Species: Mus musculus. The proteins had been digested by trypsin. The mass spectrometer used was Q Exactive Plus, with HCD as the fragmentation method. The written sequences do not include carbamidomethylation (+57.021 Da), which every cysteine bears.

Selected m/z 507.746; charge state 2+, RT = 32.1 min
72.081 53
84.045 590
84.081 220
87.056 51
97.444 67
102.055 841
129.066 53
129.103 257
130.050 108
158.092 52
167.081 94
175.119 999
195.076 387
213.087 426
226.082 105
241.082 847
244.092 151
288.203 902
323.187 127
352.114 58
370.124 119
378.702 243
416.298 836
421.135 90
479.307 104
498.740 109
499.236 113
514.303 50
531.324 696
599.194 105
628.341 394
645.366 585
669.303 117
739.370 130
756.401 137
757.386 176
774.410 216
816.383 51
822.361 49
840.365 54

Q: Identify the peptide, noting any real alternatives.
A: (-17.03)-QEENDKLR
Est. probability: 0.99

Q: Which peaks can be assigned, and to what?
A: {"175.119": "y_1", "288.203": "y_2", "241.082": "b_2", "102.055": "Imm-E", "416.298": "y_3", "531.324": "y_4", "84.045": "a_1", "645.366": "y_5", "213.087": "a_2", "628.341": "y_5-NH3", "378.702": "y_6-H2O^2", "84.081": "Imm-K-NH3", "774.410": "y_6", "757.386": "y_6-NH3", "244.092": "internal EN", "756.401": "y_6-H2O", "323.187": "y_5^2", "370.124": "b_3", "499.236": "prec-NH3^2", "498.740": "prec-H2O^2", "226.082": "internal EN-H2O", "599.194": "b_5", "352.114": "b_3-H2O", "840.365": "b_7", "158.092": "y_1-NH3", "87.056": "Imm-N", "514.303": "y_4-NH3", "822.361": "b_7-H2O"}